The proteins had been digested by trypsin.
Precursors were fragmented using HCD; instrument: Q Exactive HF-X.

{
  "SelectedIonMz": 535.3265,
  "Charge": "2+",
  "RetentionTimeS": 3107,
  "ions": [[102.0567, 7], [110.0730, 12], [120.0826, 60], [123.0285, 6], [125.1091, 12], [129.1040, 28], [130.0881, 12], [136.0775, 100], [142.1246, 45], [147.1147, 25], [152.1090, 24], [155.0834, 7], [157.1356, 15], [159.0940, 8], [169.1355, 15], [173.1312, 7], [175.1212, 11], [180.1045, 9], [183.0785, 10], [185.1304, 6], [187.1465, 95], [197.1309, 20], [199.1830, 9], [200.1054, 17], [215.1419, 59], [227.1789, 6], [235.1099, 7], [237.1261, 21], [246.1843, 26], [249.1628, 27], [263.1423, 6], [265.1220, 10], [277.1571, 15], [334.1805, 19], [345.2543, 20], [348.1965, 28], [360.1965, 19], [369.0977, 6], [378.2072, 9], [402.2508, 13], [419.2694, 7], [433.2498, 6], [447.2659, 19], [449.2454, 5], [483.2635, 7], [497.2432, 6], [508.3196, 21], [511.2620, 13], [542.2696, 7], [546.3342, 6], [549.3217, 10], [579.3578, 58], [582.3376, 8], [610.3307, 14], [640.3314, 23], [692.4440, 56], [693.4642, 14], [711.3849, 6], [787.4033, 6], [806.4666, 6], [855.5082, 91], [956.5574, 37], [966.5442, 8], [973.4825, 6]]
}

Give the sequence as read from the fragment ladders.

Precursor record: m/z 535.3265 | charge 2+ | neutral mass 1068.638 Da.

y-ion series, C-terminus onward, starting at 19.018 (water plus a proton):
y1 147.1147: +128.0969 = K
y2 246.1843: +99.0696 = V
y3 345.2543: +99.0700 = V
y4 508.3196: +163.0653 = Y
y5 579.3578: +71.0382 = A
y6 692.4440: +113.0862 = L/I
y7 855.5082: +163.0642 = Y
y8 956.5574: +101.0492 = T
From the final y ion to the full peptide (MH+): 113.09 = L/I

The b ions, taken from the N-terminus, build up from a proton (1.007):
b2 215.1419: +214.1346 = possibly L/I + T
b3 378.2072: +163.0653 = Y

The peptide assignment is LTYLAYVVK, for which the calculated mass is 1068.622 Da. Caveat: nothing in these steps tells L from I.

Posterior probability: 99%
Matched peaks: 129.1040 -> y1-H2O+; 130.0881 -> y1-NH3+; 136.0775 -> imm. Y; 147.1147 -> y1+; 157.1356 -> int. LA-CO; 185.1304 -> int. LA; 187.1465 -> a2+; 197.1309 -> b2-H2O+; 215.1419 -> b2+; 235.1099 -> int. AY; 237.1261 -> int. TY-CO; 246.1843 -> y2+; 249.1628 -> int. YL-CO; 263.1423 -> int. YV; 265.1220 -> int. TY; 277.1571 -> int. YL; 334.1805 -> int. AYV; 345.2543 -> y3+; 348.1965 -> int. YLA; 360.1965 -> b3-H2O+; 378.2072 -> b3+; 433.2498 -> int. AYVV; 447.2659 -> int. LAYV; 449.2454 -> int. TYLA; 508.3196 -> y4+; 511.2620 -> int. YLAY; 579.3578 -> y5+; 692.4440 -> y6+; 855.5082 -> y7+; 956.5574 -> y8+